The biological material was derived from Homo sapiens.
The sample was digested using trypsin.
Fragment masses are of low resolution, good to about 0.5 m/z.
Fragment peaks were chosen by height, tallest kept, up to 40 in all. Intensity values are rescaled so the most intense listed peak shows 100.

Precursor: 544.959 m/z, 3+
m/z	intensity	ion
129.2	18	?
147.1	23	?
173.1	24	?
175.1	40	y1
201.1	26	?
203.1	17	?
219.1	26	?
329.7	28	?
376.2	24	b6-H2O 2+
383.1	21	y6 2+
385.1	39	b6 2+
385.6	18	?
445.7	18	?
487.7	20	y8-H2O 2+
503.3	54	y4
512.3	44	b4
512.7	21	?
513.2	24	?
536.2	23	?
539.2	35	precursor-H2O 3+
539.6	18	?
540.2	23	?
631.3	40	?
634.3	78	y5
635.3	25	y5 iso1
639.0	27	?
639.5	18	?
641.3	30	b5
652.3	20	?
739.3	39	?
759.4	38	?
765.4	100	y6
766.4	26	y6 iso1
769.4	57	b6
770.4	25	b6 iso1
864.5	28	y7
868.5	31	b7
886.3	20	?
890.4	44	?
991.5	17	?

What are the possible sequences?
- QRVQEQVMMTVKR (prob. 0.99)

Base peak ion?
The signal at m/z 765.4 is annotated y6: the last 6 residues (MMTVKR), charge 1+.

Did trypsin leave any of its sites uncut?
Total missed: 2 (after R2 and K12).

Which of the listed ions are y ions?
y1, y4, y5, y6 and y7.